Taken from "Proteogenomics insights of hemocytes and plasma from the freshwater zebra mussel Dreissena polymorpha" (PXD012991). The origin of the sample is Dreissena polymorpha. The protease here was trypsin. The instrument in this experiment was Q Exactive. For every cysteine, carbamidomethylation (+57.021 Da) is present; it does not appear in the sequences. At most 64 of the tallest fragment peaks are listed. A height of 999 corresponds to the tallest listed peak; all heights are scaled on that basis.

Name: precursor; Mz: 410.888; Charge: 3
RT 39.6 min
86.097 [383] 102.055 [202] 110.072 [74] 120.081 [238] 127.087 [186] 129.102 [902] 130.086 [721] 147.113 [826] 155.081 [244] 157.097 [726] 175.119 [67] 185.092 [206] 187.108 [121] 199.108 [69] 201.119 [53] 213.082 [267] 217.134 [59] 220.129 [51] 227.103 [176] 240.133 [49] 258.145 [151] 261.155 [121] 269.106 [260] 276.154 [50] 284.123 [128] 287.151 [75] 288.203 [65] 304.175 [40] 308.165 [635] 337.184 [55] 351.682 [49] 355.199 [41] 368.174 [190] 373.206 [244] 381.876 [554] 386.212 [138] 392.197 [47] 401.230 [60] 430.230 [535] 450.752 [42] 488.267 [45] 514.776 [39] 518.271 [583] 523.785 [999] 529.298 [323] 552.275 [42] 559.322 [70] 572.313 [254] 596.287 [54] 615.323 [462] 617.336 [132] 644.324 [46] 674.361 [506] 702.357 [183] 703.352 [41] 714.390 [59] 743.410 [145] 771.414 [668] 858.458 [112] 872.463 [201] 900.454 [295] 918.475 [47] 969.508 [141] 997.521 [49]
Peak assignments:
102.055,imm E
120.081,imm F
127.087,int(GP-CO)
129.102,y1-H2O
130.086,y1-NH3
147.113,y1
155.081,int(GP)
157.097,a2
185.092,b2
187.108,y3++
199.108,int(PE-CO)
227.103,int(PE)
258.145,y2-H2O
276.154,y2
284.123,int(GPE)
304.175,int(FR)
351.682,b6++
355.199,y3-H2O
373.206,y3
381.876,y10+++
401.230,int(PFR)
430.230,y4
514.776,y9-H2O++
518.271,int(FRVD)
523.785,y9++
529.298,y5
572.313,y10++
615.323,int(PFRVD)
644.324,y6
674.361,a6
702.357,b6
714.390,int(PFRVDV)
Interpretation: SPFRVDVGPEK
Estimated confidence: very strong
Mods: none | Formula: C55H87N15O17 | Bond coverage: 8 of 10 | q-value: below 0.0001 | Order taken from the database: F3-V5